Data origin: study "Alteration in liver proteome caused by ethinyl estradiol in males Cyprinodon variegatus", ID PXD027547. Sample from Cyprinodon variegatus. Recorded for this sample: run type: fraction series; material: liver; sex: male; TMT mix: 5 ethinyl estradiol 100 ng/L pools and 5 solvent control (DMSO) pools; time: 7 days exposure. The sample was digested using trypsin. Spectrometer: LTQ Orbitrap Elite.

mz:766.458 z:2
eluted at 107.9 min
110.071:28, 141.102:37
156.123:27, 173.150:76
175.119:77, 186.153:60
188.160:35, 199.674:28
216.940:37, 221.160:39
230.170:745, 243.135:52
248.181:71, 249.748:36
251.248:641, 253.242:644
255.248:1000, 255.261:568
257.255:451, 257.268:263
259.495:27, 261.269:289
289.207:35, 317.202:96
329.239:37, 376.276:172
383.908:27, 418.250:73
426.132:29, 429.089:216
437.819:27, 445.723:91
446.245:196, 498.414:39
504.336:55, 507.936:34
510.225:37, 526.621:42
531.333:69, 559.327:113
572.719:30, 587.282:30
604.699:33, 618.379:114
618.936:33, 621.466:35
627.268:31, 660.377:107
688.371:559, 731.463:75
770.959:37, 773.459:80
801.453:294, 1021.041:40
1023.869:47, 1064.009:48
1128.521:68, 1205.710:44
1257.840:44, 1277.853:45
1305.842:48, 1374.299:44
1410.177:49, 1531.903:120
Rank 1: (+229.16)-SELEIINQK(+229.16) (confident)
Molecular formula: C62[13C]8H120N14[15N]2O21 | Bonds covered: 8 of 8 | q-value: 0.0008 | Organism: Cyprinodon variegatus | Precursor neutral mass: 1530.901 Da | Order taken from the database: none
Peak assignments:
110.071:28 ?, 141.102:37 ?
156.123:27 ?, 173.150:76 ?
175.119:77 ?, 186.153:60 ?
188.160:35 ?, 199.674:28 ?
216.940:37 ?, 221.160:39 ?
230.170:745 cleaved tag, 243.135:52 ?
248.181:71 ?, 249.748:36 ?
251.248:641 ?, 253.242:644 ?
255.248:1000 ?, 255.261:568 ?
257.255:451 ?, 257.268:263 ?
259.495:27 ?, 261.269:289 ?
289.207:35 a1, 317.202:96 b1
329.239:37 ?, 376.276:172 y1
383.908:27 ?, 418.250:73 a2
426.132:29 ?, 429.089:216 ?
437.819:27 ?, 445.723:91 ?
446.245:196 b2, 498.414:39 ?
504.336:55 y2, 507.936:34 ?
510.225:37 ?, 526.621:42 ?
531.333:69 a3, 559.327:113 b3
572.719:30 ?, 587.282:30 ?
604.699:33 ?, 618.379:114 y3
618.936:33 ?, 621.466:35 ?
627.268:31 ?, 660.377:107 a4
688.371:559 b4, 731.463:75 y4
770.959:37 ?, 773.459:80 a5
801.453:294 b5, 1021.041:40 ?
1023.869:47 ?, 1064.009:48 ?
1128.521:68 ?, 1205.710:44 ?
1257.840:44 ?, 1277.853:45 ?
1305.842:48 ?, 1374.299:44 ?
1410.177:49 ?, 1531.903:120 parent